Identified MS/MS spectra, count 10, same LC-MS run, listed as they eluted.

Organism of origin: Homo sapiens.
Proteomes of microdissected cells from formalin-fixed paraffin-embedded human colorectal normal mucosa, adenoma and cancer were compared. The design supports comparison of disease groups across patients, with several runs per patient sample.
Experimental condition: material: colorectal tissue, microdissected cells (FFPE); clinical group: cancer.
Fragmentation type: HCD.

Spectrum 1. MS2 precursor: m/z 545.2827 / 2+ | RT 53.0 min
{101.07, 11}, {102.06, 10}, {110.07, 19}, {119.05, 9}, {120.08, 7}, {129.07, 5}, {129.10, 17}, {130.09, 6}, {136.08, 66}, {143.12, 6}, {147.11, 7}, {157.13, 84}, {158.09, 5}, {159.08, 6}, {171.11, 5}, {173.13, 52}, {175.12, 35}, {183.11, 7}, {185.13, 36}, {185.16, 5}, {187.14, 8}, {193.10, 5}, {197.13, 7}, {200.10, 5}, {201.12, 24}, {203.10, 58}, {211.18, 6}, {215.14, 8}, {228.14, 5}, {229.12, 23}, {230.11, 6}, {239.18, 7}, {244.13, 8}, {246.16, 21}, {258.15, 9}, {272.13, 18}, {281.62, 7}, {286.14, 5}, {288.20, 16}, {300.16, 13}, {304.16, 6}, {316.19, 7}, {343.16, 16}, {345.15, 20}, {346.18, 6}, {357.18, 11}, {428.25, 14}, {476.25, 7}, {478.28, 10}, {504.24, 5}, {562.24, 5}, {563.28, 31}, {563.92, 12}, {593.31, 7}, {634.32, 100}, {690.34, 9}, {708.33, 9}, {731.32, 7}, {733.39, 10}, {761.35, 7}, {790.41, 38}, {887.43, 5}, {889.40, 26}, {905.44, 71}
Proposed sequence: ALDGVASTEAR (0.99)
Precursor mass error: +4.3 ppm; Protein: Mitochondrial chaperone BCS1 (BCS1L, Q9Y276); Organism: Homo sapiens
Ions assigned: 634.32 is y6, 157.13 is a2, 905.44 is y9, 790.41 is y8, 185.13 is b2, 175.12 is y1, 563.28 is y5, 201.12 is int LD-28, 229.12 is int LD, 246.16 is y2, 272.13 is int DGV, 343.16 is int DGVA, 300.16 is b3, 357.18 is b4, 733.39 is y7, 102.06 is E immonium, 258.15 is int VAS, 476.25 is y4, 143.12 is int VA-28, 159.08 is int AS, 158.09 is y1-17, 228.14 is int GVA, 171.11 is int VA, 887.43 is y9-18

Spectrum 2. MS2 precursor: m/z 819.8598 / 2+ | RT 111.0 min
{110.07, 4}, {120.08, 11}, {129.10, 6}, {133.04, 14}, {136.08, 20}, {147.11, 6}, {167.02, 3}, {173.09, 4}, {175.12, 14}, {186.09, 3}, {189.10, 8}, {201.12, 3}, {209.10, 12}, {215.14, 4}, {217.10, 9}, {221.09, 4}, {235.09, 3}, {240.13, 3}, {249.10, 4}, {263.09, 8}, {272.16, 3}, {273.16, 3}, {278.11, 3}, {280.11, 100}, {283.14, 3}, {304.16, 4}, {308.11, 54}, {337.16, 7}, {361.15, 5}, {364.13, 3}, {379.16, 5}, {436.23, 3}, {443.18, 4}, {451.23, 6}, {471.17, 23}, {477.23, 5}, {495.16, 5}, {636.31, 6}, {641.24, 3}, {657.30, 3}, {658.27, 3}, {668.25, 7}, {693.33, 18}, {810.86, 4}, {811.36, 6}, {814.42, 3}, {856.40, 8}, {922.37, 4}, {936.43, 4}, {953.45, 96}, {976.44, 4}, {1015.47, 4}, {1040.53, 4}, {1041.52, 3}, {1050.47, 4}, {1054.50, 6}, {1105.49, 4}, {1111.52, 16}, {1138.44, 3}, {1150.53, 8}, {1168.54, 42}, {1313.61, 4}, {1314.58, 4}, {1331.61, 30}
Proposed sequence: C(+57.02)FYGGTPYGGQFER (0.99)
Precursor mass error: +7.2 ppm; Protein: Nucleolar RNA helicase 2 (DDX21, Q9NR30); Organism: Homo sapiens
Ions assigned: 280.11 is a2, 953.45 is y8, 308.11 is b2, 1168.54 is y11, 1331.61 is y12, 471.17 is b3, 136.08 is Y immonium, 693.33 is y6, 1111.52 is y10, 175.12 is y1, 133.04 is a1, 120.08 is F immonium, 856.40 is y7, 1150.53 is y11-18, 668.25 is b6-18, 811.36 is p-18^2+ M+1, 1054.50 is y9, 636.31 is y5, 451.23 is y3, 477.23 is y8^2+, 379.16 is int YGGT, 1313.61 is y12-18, 810.86 is p-18^2+, 936.43 is y8-17, 221.09 is int YG, 443.18 is a3, 1314.58 is y12-17, 304.16 is y2, 278.11 is int YGG, 657.30 is y12-18^2+, 186.09 is int GQ

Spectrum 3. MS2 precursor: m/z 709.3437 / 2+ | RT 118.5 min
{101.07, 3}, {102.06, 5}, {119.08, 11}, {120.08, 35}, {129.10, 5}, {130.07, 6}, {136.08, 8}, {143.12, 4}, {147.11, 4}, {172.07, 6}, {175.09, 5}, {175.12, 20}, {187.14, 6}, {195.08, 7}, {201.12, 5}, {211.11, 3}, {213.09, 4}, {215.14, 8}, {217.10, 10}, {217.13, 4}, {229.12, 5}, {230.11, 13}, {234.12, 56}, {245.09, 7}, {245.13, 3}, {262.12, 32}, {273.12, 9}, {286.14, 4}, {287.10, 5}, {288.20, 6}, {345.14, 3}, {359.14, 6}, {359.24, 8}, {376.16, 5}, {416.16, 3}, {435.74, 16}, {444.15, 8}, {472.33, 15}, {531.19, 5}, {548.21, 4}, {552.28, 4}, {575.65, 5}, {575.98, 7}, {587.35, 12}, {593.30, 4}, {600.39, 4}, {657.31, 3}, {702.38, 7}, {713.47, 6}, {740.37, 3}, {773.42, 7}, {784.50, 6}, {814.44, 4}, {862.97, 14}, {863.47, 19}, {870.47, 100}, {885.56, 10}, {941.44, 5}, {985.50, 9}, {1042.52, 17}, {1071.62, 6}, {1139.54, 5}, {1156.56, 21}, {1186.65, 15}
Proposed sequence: NFNGDPADDLALR (0.99)
Precursor mass error: +6.7 ppm; Protein: IgGFc-binding protein (FCGBP, Q9Y6R7); Organism: Homo sapiens
Ions assigned: 870.47 is y8, 234.12 is a2, 120.08 is F immonium, 262.12 is b2, 1156.56 is y11, 175.12 is y1, 1042.52 is y10, 435.74 is y8^2+, 472.33 is y4, 587.35 is y5, 985.50 is y9, 359.24 is y3, 702.38 is y6, 245.09 is b2-17, 773.42 is y7, 172.07 is int NG, 359.14 is b3-17, 288.20 is y2, 376.16 is b3, 229.12 is int DL, 531.19 is b5-17, 201.12 is int DL-28, 1139.54 is y11-17, 287.10 is int NGD, 548.21 is b5, 213.09 is int DP, 416.16 is b4-17

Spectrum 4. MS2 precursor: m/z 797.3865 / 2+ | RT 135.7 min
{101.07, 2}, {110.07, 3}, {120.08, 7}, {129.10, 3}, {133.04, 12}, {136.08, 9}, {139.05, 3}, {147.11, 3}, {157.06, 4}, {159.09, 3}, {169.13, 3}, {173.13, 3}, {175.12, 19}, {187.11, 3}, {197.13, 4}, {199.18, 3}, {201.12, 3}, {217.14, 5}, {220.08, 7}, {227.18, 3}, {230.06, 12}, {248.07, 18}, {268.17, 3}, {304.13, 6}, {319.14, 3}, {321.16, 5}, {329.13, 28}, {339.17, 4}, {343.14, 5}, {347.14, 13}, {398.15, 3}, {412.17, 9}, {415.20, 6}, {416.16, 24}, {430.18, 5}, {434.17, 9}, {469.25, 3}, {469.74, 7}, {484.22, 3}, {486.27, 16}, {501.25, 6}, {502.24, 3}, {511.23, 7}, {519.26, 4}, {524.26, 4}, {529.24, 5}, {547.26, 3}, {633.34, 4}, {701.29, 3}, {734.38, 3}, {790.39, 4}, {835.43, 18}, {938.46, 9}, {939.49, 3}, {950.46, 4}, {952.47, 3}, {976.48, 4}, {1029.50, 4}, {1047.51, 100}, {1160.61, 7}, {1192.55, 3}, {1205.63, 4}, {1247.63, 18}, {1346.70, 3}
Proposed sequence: C(+57.02)SVSLPDTTFPVDR (0.99)
Precursor mass error: +5.0 ppm; Protein: Olfactomedin-4 (OLFM4, Q6UX06); Organism: Homo sapiens
Ions assigned: 1047.51 is y9, 329.13 is b3-18, 416.16 is b4-18, 175.12 is y1, 248.07 is b2, 1247.63 is y11, 835.43 is y7, 486.27 is y4, 347.14 is b3, 230.06 is b2-18, 133.04 is a1, 434.17 is b4, 220.08 is a2, 1160.61 is y10, 120.08 is F immonium, 529.24 is b5-18, 524.26 is y9^2+, 633.34 is y5, 519.26 is a5, 197.13 is int PV, 1029.50 is y9-18, 950.46 is y8, 201.12 is int SL, 469.25 is y4-17, 734.38 is y6, 1346.70 is y12, 547.26 is b5, 173.13 is int SL-28, 187.11 is int SV, 169.13 is int PV-28, 319.14 is a3

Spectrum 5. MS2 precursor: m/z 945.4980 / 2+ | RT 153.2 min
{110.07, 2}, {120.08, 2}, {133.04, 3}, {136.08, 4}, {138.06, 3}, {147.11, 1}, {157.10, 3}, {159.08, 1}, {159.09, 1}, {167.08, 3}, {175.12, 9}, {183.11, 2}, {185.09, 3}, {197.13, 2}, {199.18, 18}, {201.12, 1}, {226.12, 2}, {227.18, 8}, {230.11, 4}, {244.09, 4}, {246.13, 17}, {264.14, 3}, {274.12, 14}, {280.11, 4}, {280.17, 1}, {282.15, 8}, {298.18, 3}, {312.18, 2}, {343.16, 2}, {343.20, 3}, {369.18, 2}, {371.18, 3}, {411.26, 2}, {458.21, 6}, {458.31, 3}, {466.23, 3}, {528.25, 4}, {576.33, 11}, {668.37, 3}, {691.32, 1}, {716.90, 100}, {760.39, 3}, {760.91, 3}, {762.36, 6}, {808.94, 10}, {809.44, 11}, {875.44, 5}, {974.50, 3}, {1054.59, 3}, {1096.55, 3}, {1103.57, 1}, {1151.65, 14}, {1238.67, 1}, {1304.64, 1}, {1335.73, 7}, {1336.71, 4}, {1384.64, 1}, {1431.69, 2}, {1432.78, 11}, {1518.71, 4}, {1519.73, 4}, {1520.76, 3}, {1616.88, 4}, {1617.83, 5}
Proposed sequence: C(+57.02)LPSPPSPPQEEIGLIR (0.99)
Precursor mass error: +5.2 ppm; Protein: Large ribosomal subunit protein uL10m (MRPL10, Q7Z7H8); Organism: Homo sapiens
Ions assigned: 716.90 is y13^2+, 246.13 is a2, 1151.65 is y10, 274.12 is b2, 576.33 is y10^2+, 1432.78 is y13, 809.44 is y15^2+ M+1, 808.94 is y15^2+, 175.12 is y1, 282.15 is int PSP, 1335.73 is y12, 458.21 is b4, 1616.88 is y15, 371.18 is b3, 185.09 is int PS, 167.08 is int PS-18, 668.37 is y12^2+, 157.10 is int PS-28, 298.18 is int LPS, 1054.59 is y9, 133.04 is a1, 466.23 is int PSPPS, 458.31 is y4, 264.14 is int PSP-18, 226.12 is int PQ, 369.18 is int SPPS, 280.17 is int LPS-18, 1238.67 is y11
Looks chimeric with: LITGATSPTVLYVSGGNTQVIAYSEHR (3+), giving 227.18 is b2, 312.18 is y2, 528.25 is y4, 691.32 is y5, 762.36 is y6, 875.44 is y7

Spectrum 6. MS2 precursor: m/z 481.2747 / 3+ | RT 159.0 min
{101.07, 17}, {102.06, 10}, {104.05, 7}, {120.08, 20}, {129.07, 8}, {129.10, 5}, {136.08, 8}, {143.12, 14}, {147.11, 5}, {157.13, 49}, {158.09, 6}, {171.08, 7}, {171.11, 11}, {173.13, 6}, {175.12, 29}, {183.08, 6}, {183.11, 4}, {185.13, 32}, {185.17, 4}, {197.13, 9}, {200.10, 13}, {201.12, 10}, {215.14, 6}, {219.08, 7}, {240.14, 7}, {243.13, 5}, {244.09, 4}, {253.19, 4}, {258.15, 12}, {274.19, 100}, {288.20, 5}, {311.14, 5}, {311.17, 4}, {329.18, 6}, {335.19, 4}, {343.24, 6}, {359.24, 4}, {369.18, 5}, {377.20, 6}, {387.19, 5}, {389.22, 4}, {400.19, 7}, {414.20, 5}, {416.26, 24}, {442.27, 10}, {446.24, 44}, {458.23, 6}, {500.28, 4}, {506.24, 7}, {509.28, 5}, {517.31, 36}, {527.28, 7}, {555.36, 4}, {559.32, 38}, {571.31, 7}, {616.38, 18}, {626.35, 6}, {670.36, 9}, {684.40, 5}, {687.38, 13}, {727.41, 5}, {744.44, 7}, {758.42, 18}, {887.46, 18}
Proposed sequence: ALISGIEAQLGDVR (0.99)
Precursor mass error: +6.0 ppm; Protein: Keratin, type I cytoskeletal 19 (KRT19, P08727); Organism: Homo sapiens
Ions assigned: 274.19 is y2, 157.13 is a2, 446.24 is y4, 559.32 is y5, 185.13 is b2, 175.12 is y1, 887.46 is y8, 758.42 is y7, 101.07 is Q immonium, 143.12 is int GI-28, 687.38 is y6, 200.10 is int AQ, 258.15 is int ISG, 171.11 is int GI, 102.06 is E immonium, 201.12 is int IS, 670.36 is y6-17, 240.14 is int ISG-18, 173.13 is int IS-28, 158.09 is y1-17, 215.14 is int IE-28, 387.19 is int SGIE, 684.40 is b7, 414.20 is int QLGD, 243.13 is int IE, 183.11 is int IS-18, 389.22 is y3, 555.36 is b6, 335.19 is y6-18^2+

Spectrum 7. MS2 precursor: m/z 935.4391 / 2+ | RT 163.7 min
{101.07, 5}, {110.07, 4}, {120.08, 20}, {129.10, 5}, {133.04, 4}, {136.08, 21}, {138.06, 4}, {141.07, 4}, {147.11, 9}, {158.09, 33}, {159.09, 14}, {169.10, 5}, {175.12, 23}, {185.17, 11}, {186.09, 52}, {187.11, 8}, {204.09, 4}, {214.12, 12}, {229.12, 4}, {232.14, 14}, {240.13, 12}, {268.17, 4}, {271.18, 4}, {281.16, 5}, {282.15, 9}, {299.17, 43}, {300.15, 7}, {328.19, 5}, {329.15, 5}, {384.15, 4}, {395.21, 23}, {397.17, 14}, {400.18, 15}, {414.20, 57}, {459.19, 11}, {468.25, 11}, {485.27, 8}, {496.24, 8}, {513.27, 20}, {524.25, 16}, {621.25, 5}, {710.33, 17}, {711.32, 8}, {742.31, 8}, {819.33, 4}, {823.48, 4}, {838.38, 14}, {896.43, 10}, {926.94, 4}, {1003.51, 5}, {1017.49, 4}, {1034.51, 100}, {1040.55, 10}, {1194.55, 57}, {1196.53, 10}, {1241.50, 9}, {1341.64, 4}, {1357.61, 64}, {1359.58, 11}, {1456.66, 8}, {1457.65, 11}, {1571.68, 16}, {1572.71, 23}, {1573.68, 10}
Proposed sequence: NALDVYC(+57.02)PVQWEYGR (0.99)
Precursor mass error: +6.5 ppm; Protein: Glutamine--tRNA ligase (QARS1, P47897); Organism: Homo sapiens
Ions assigned: 1034.51 is y8, 1357.61 is y10, 414.20 is b4, 1194.55 is y9, 186.09 is b2, 299.17 is b3, 158.09 is a2, 395.21 is y3, 175.12 is y1, 136.08 is Y immonium, 513.27 is b5, 710.33 is y5, 524.25 is y4, 1571.68 is y12, 159.09 is W immonium, 232.14 is y2, 838.38 is y6, 397.17 is b4-17, 1457.65 is b12-18, 282.15 is b3-17, 496.24 is b5-17, 485.27 is a5, 1456.66 is y11, 101.07 is Q immonium, 328.19 is int LDV, 281.16 is b3-18, 271.18 is a3, 926.94 is p-17^2+, 133.04 is C(cam) immonium, 1017.49 is y8-17, 229.12 is int LD, 819.33 is b7-17

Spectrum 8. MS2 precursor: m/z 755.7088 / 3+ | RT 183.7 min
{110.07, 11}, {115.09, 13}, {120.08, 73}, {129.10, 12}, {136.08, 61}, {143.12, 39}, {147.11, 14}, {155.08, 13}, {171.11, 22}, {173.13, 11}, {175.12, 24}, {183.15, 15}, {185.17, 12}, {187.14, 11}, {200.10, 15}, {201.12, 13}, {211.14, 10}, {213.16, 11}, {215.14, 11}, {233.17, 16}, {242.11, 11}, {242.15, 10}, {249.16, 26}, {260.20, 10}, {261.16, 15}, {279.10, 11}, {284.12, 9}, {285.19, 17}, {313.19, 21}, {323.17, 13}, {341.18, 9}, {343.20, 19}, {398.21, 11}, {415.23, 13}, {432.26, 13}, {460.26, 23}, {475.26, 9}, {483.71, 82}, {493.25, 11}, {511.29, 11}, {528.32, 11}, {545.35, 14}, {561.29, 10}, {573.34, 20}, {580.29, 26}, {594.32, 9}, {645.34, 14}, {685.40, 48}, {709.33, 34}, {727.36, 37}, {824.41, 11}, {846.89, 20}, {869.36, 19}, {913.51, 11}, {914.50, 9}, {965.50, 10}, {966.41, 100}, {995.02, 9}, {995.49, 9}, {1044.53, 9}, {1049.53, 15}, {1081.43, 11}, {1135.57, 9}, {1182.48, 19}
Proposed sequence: AAGLFLPGSVGITDPC(+57.02)ESGNFR (0.99)
Precursor mass error: +6.6 ppm; Protein: Interleukin enhancer-binding factor 2 (ILF2, Q12905); Organism: Homo sapiens
Ions assigned: 966.41 is y8, 483.71 is y8^2+, 120.08 is F immonium, 143.12 is int GL-28, 709.33 is y6, 580.29 is y5, 175.12 is y1, 460.26 is b5, 171.11 is int GL, 313.19 is b4, 846.89 is y16^2+, 573.34 is b6, 869.36 is y7, 1182.48 is y10, 285.19 is a4, 233.17 is int LF-28, 261.16 is int LF, 200.10 is b3, 183.15 is int LP-28, 545.35 is a6, 432.26 is a5, 415.23 is int FLPG, 155.08 is int PG, 115.09 is a2, 242.11 is int PGS, 1081.43 is y9, 398.21 is int PGSVG, 913.51 is b10, 493.25 is y4, 215.14 is int IT, 187.14 is int IT-28, 211.14 is int LP, 242.15 is int AGL, 341.18 is int PGSV

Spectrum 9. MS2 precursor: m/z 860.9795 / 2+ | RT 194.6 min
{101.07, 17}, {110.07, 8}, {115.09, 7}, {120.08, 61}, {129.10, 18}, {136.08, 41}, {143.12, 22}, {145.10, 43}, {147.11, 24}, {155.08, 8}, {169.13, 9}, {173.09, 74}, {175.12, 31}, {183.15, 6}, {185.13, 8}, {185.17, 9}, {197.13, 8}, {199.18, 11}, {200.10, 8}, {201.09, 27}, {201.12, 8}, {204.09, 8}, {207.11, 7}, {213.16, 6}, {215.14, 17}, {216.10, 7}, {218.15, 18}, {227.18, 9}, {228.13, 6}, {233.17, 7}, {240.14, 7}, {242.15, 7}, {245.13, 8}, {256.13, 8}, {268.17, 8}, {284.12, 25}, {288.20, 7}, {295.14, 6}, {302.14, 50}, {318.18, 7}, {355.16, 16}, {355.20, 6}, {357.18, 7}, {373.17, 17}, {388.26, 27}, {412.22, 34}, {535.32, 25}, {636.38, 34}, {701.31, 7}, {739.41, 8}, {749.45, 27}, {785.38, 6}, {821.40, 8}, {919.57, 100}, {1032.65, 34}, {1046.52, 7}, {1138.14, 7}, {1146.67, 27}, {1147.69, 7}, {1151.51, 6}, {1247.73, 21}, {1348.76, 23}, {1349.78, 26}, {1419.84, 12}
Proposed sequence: TAEATTNLGLLTFGLAK (0.99)
Precursor mass error: +2.2 ppm; Protein: IgGFc-binding protein (FCGBP, Q9Y6R7); Organism: Homo sapiens
Ions assigned: 919.57 is y9, 173.09 is b2, 120.08 is F immonium, 302.14 is b3, 145.10 is a2, 636.38 is y6, 1032.65 is y10, 388.26 is y4, 749.45 is y7, 201.09 is int AE, 1146.67 is y11, 535.32 is y5, 284.12 is b3-18, 147.11 is y1, 1247.73 is y12, 218.15 is y2, 129.10 is y1-18, 373.17 is b4, 215.14 is int LT, 355.16 is b4-18, 1419.84 is y14, 199.18 is int LL-28, 227.18 is int LL, 197.13 is int LT-18, 185.13 is int LA, 201.12 is y2-17, 155.08 is b2-18, 242.15 is int GLA, 318.18 is int FGL, 216.10 is int TN, 785.38 is b8-17, 228.13 is int NL

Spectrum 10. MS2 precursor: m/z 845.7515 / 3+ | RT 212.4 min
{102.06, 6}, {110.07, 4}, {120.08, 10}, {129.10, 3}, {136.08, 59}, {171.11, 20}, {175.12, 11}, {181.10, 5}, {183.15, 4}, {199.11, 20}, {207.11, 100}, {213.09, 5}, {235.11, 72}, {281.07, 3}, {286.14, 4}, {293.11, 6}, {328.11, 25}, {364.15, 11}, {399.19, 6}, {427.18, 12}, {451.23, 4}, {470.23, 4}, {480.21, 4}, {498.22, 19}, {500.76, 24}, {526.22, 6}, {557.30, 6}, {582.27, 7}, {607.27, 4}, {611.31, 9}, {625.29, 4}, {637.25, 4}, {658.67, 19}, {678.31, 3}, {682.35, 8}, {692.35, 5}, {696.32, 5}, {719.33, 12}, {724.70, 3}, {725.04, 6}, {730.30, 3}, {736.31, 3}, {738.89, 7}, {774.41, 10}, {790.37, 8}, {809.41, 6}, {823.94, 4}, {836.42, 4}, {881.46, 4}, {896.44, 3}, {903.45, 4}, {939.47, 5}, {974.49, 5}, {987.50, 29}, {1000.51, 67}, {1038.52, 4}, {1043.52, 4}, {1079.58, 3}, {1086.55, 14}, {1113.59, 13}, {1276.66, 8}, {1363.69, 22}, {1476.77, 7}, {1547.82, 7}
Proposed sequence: AYEPTPDDVAISYLPLAHMFER (0.99)
Precursor mass error: +6.9 ppm; Protein: Long-chain-fatty-acid--CoA ligase 5 (ACSL5, Q9ULC5); Organism: Homo sapiens
Ions assigned: 207.11 is a2, 235.11 is b2, 1000.51 is y8, 136.08 is Y immonium, 987.50 is y17^2+, 328.11 is int PDD, 500.76 is y8^2+, 1363.69 is y11, 171.11 is int VA, 199.11 is int PT, 498.22 is int PDDVA, 1086.55 is y19^2+, 1113.59 is y9, 427.18 is int PDDV, 719.33 is y5, 175.12 is y1, 364.15 is b3, 120.08 is F immonium, 774.41 is y13^2+, 611.31 is int PDDVAI, 790.37 is y6, 1276.66 is y10, 682.35 is y11^2+, 582.27 is y4, 738.89 is y12^2+, 1547.82 is y13, 1476.77 is y12, 102.06 is E immonium, 725.04 is y19^3+ M+1, 557.30 is y9^2+, 526.22 is int PTPDD, 293.11 is int YE, 213.09 is int PD, 181.10 is int PT-18, 110.07 is H immonium, 625.29 is int PTPDDV, 823.94 is y14^2+, 286.14 is int DVA, 451.23 is y3, 903.45 is y7, 881.46 is y15^2+, 724.70 is y19^3+